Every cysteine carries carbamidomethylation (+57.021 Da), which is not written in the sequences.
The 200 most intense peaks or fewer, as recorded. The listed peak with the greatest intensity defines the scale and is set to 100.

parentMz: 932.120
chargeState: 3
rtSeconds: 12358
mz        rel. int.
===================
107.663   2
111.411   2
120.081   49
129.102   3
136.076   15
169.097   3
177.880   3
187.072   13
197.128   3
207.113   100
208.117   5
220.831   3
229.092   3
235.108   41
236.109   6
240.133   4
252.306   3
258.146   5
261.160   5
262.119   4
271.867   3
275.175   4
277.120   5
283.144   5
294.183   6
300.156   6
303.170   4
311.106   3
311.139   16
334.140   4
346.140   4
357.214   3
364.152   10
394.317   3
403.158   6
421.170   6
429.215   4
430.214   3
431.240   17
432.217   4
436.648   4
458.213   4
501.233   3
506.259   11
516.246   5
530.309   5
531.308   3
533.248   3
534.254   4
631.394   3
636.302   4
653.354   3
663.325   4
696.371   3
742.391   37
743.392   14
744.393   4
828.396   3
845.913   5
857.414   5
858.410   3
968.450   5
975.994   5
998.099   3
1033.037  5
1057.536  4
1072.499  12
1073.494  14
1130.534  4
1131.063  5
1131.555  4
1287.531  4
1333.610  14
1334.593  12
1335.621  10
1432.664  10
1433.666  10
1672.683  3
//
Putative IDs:
1. SFEGLFYFLGSIVNFSQ(deam)DPDVHFK (confidence 80%)
2. SFEGLFYFLGSIVN(deam)FSQDPDVHFK (confidence 15%)
The site of the modification is ambiguous.
Protein: Clathrin heavy chain 1 (CLTC, Q00610); Position in protein: 707-730; Organism: Homo sapiens
Matched peaks (first sequence):
immonium F	120.081
y1-H2O+	129.102
immonium Y	136.076
int. EG	187.072
a2+	207.113
a2+ 13C	208.117
b2+	235.108
b2+ 13C	236.109
int. LGS-H2O	240.133
int. LGS	258.146
int. LF	261.160
int. NF	262.119
int. FE	277.120
int. FY-CO	283.144
y2+	294.183
int. EGL	300.156
int. FY	311.139
int. FEG	334.140
b3-H2O+	346.140
int. GSIV	357.214
b3+	364.152
b4-H2O+	403.158
b4+	421.170
y7++	429.215
y3+	431.240
int. FYF	458.213
b5-H2O+	516.246
y4+	530.309
y4+ 13C	531.308
b5+	534.254
b6-H2O+	663.325
y6+	742.391
y6+ 13C	743.392
y6+ 13C2	744.393
y15++	845.913
y7+	857.414
y7+ 13C	858.410
y8-H2O+	968.450
y17++	975.994
y18++	1057.536
y9+	1073.494
y19++	1131.063
y19++ 13C	1131.555
y11+	1334.593

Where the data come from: The sample analysed here came from Homo sapiens. Conditions of this sample: material: prostate tissue, FFPE radical prostatectomy; method: Super-SILAC spike-in standard, Q Exactive; extract: whole cell protein extract, FASP digest, SAX fractionation. Enzyme used for proteolysis: trypsin. The experiment used HCD for fragmentation.